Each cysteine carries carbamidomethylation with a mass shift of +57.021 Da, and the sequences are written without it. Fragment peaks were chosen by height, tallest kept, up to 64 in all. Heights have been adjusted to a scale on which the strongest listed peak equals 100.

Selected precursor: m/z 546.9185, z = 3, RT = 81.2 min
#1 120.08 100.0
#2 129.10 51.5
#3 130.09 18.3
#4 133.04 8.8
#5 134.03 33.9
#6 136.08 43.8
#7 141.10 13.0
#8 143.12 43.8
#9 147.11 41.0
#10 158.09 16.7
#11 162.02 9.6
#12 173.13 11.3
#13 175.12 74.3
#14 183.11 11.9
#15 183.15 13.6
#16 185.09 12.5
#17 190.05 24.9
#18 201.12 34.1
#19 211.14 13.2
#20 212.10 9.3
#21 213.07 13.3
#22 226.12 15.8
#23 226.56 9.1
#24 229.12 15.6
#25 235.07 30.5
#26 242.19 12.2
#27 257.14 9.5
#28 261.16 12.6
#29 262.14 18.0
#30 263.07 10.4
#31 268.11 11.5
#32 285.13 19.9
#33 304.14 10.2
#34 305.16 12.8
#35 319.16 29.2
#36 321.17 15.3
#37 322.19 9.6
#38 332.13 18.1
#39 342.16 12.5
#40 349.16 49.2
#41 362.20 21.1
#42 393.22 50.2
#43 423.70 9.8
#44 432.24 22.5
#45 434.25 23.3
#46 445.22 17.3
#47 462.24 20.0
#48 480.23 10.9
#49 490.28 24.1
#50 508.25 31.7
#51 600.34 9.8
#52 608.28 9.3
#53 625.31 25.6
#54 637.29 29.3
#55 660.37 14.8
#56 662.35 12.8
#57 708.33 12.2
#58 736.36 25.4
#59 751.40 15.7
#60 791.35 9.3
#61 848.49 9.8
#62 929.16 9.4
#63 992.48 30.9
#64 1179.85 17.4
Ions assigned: 147.11 = y1, 261.16 = y2, 362.20 = y3, 212.10 = b2, 349.16 = b3, 462.24 = b4, 625.31 = b5, 129.10 = y1-18, 130.09 = y1-17, 332.13 = b3-17, 445.22 = b4-17, 608.28 = b5-17, 321.17 = a3, 434.25 = a4, 120.08 = F immonium, 136.08 = Y immonium
Call: [+26.0157]-QGHIYMEMNFTNK (85%)
Mods: an acetaldehyde adduct on the N-terminus; Monoisotopic mass: 1637.7330 Da; Cleavages seen: 7 of 12; Source protein: AP-2 complex subunit beta (AP2B1, P63010); Position in protein: 733-745; Order not shown by the fragments: Q1-G2, M6-F10

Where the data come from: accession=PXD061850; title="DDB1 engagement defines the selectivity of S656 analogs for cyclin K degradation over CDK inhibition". Taxonomy: Homo sapiens. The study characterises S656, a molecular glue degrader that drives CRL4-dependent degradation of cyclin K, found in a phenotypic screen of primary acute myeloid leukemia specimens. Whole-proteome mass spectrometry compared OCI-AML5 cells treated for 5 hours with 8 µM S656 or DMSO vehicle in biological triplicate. The protease here was trypsin. Fragmentation: HCD; instrument: Q Exactive HF.